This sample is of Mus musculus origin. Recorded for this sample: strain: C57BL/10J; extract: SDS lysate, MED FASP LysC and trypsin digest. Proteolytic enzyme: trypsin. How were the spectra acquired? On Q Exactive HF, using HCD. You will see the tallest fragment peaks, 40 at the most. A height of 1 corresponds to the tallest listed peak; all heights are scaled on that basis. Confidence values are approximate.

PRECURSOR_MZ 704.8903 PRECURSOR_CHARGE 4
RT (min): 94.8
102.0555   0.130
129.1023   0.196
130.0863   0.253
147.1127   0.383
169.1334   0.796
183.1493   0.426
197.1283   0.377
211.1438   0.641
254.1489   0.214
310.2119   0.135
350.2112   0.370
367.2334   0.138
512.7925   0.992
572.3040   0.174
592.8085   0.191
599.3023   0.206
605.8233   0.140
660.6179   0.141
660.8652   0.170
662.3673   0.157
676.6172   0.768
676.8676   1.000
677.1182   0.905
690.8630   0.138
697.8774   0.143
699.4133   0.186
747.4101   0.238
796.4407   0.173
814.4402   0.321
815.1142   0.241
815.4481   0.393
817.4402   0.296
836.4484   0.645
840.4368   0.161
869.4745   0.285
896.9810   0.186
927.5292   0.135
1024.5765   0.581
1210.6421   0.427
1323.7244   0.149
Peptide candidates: {"IPVGPETLGRIM(+15.99)NVIGEPIDERGPIK": "high, 90%"}
Modifications: oxidation on M12
Chemical formula: C124H210N34O38S
Explained intensity: 85%
Bond coverage: 12 of 25
From protein: ATP synthase F(1) complex catalytic subunit beta, mitochondrial (Atp5f1b, P56480)
Residues: 134-159
Species: Mus musculus
Measured neutral mass: 2815.532 Da
Order taken from the database: P5-N13, G16-E17, E21-I25
Peaks accounted for: 147.1127: y1 | 699.4133: y6 | 350.2112: y6++ | 814.4402: y7 | 927.5292: y8 | 1024.5765: y9 | 512.7925: y9++ | 1210.6421: y11 | 605.8233: y11++ | 1323.7244: y12 | 662.3673: y12++ | 817.4402: y22+++ | 836.4484: y23+++ | 869.4745: y24+++ | 676.6172: y25++++ | 211.1438: b2 | 310.2119: b3 | 367.2334: b4 | 697.8774: b13++ | 747.4101: b14++ | 896.9810: b17++ | 129.1023: y1-H2O | 130.0863: y1-NH3 | 183.1493: a2 | 169.1334: int PV-CO | 197.1283: int PV | 254.1489: int PVG | 102.0555: immonium E | 676.8676: y25++++ iso1 | 677.1182: y25++++ iso2